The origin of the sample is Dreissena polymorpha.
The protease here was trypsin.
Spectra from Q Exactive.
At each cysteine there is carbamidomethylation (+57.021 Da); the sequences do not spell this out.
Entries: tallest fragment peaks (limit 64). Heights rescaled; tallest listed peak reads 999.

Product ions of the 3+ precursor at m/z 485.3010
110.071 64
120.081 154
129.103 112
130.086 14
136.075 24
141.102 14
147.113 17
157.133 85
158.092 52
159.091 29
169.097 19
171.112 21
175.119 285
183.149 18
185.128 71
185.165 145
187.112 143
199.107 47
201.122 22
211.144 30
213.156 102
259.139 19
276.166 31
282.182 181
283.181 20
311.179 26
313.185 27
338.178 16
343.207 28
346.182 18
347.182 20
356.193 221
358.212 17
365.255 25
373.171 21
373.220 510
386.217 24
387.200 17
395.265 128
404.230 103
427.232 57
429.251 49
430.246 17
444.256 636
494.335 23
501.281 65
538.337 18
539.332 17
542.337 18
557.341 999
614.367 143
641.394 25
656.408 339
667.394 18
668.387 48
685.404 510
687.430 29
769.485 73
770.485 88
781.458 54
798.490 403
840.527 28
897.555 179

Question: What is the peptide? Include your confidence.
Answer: KQFPLALVLAPTR (confidence 0.99)

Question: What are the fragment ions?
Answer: 175.119 y1 +R, 276.166 y2 +T, 373.220 y3 +P, 187.112 y3++, 444.256 y4 +A, 557.341 y5 +L, 656.408 y6 +V, 769.485 y7 +L, 840.527 y8 +A, 404.230 b3 +KQF, 501.281 b4 +P, 614.367 b5 +L, 685.404 b6 +A, 343.207 b6++, 798.490 b7 +L, 897.555 b8 +V, 158.092 y1-NH3, 259.139 y2-NH3, 356.193 y3-NH3, 427.232 y4-NH3, 539.332 y5-H2O, 120.081 b2-H2O++, 386.217 b3-H2O, 387.200 b3-NH3, 667.394 b6-H2O, 781.458 b7-NH3, 141.102 int(AP-CO), 157.133 int(LA-CO), 169.097 int(AP), 171.112 int(PT-CO), 183.149 int(PL-CO), 185.128 int(LA), 199.107 int(PT), 211.144 int(PL), 282.182 int(PLA), 358.212 int(FPL), 395.265 int(PLAL), 429.251 int(FPLA), 494.335 int(PLALV)

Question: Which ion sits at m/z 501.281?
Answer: The identity of the m/z 501.281 peak is b4: the first 4 residues (KQFP), charge 1+.